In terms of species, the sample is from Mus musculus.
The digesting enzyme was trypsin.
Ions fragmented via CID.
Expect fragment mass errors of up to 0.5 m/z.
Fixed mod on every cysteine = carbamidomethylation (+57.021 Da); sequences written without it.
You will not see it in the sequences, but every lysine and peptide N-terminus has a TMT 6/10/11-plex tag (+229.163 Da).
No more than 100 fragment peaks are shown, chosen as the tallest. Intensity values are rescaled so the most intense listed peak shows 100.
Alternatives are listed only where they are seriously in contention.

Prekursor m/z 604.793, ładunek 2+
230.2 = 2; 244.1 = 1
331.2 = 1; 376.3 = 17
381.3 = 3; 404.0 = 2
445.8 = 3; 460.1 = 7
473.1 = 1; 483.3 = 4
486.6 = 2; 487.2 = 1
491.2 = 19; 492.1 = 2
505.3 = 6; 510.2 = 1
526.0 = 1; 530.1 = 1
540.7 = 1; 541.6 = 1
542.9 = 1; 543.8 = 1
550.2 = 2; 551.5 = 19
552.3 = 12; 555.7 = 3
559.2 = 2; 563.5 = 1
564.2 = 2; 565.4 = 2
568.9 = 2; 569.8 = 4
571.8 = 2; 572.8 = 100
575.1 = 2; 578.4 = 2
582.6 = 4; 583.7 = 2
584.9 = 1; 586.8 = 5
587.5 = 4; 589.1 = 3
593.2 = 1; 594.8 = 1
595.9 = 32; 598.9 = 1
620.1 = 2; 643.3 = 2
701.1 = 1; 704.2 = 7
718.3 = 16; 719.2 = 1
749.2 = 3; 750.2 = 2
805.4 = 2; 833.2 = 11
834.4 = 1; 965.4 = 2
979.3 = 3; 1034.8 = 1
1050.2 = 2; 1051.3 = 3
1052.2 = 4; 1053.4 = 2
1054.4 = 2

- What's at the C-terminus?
  R, arginine.

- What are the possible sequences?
  TEEENAMR
Confidence: fairly high, 95%

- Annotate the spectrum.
    491.2 y4
  749.2 y6
  460.1 b2
  589.1 b3
  718.3 b4
  595.9 precursor-H2O 2+
  492.1 y4 iso1
  719.2 b4 iso1

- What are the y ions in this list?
  y4 and y6.

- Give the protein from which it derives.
  Microtubule-associated protein 9 (Map9, Q3TRR0), residues 500 to 507.

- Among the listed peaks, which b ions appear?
  b2, b3 and b4.